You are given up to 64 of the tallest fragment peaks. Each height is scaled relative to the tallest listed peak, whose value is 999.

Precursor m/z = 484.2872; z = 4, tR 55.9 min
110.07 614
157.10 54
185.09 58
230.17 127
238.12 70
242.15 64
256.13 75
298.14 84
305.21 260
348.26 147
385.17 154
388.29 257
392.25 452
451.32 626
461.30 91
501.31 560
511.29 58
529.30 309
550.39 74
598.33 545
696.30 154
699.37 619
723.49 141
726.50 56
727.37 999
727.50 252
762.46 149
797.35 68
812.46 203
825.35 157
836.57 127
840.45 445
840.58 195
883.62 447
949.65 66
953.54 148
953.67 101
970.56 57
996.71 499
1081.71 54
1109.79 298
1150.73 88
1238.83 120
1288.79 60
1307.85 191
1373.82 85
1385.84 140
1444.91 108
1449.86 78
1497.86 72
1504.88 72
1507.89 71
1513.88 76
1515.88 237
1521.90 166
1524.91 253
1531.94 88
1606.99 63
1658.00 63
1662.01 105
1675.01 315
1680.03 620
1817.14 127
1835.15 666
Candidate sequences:
- [TMTpro]-SHS[Phospho]ELIK[TMTpro]K[TMTpro]	high, 90%
- [TMTpro]-SHS[Phospho]ELLK[TMTpro]K[TMTpro]	very low, 10%
Elemental formula: C65[13C]21H148N15[15N]6O25P; Theoretical neutral mass: 1933.1219 Da; Intensity explained: 52%; Neutral mass: 1933.120 Da; Residues the ladder does not order: none
Assigned peaks (top candidate): 110.07 imm(H), 305.21 tag ion, 392.25 b1, 451.32 y1, 501.31 a2, 511.29 b2-H2O, 529.30 b2, 598.33 b3-H3PO4, 696.30 b3, 727.37 b4-H3PO4, 797.35 a4, 825.35 b4, 840.45 b5-H3PO4, 883.62 y2, 953.54 b6-H3PO4, 996.71 y3, 1109.79 y4, 1238.83 y5, 1307.85 y6-H3PO4, 1385.84 b7-H3PO4, 1444.91 y7-H3PO4

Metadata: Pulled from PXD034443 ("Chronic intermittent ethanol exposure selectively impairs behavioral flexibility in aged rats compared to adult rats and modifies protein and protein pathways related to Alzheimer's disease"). Organism(s): Rattus norvegicus. Sample conditions: material: hippocampus; time: aged (70 weeks old at start); extract: phosphopeptide enrichment; tmt mix: ethanol gavage and water gavage rats; fraction: 5. Digestion protease: trypsin. The peptides were measured on Q Exactive HF.